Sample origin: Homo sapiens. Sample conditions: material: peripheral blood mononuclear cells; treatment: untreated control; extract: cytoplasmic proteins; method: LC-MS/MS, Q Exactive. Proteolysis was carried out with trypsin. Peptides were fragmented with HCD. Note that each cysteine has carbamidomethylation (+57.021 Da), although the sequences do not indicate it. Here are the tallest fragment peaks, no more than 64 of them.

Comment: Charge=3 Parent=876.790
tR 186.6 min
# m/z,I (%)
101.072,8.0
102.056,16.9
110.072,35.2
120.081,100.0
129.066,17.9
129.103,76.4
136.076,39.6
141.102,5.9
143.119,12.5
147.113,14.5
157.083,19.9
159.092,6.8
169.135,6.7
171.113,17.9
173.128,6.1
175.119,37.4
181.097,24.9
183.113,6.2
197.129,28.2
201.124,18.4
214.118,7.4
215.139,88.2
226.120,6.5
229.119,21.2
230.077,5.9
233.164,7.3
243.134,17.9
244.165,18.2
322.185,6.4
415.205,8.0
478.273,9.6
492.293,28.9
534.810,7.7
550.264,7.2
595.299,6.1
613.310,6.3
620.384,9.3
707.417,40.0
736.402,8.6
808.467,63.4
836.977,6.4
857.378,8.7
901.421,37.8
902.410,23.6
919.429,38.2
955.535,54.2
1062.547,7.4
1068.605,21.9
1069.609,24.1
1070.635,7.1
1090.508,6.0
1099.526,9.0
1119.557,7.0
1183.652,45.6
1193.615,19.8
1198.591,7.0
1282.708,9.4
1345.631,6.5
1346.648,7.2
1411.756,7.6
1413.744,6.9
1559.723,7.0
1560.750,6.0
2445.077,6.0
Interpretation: EIFDSRGNPTVEVDLFTSKGLFR picked at isotope +1
Estimated probability: 90%
Formula: C118H183N31O37; Cleavages seen: 14 of 22; Organism: Homo sapiens; Neutral mass: 2627.348 Da (M+1 peak); Order not fixed by the main ion series: E1-I2, D4-N8, P9-V11, G20-L21
Peaks accounted for: 175.119 (y1), 322.185 (y2), 492.293 (y4), 620.384 (y5), 707.417 (y6), 808.467 (y7), 955.535 (y8), 478.273 (y8^2), 1068.605 (y9), 534.810 (y9^2), 1183.652 (y10), 1282.708 (y11), 1411.756 (y12), 1119.557 (y20^2), 243.134 (b2), 919.429 (b8), 1345.631 (b12), 1559.723 (b14), 901.421 (b8-H2O), 902.410 (b8-NH3), 1099.526 (b10-H2O), 550.264 (b10-H2O^2), 1198.591 (b11-H2O), 102.056 (a1), 215.139 (a2), 143.119 (internal-GL-CO), 171.113 (internal-GL), 173.128 (internal-TV-CO), 183.113 (internal-TV-H2O), 201.124 (internal-TV), 229.119 (internal-VE), 415.205 (internal-SRGN), 120.081 (imm F), 1069.609 (y9 iso1)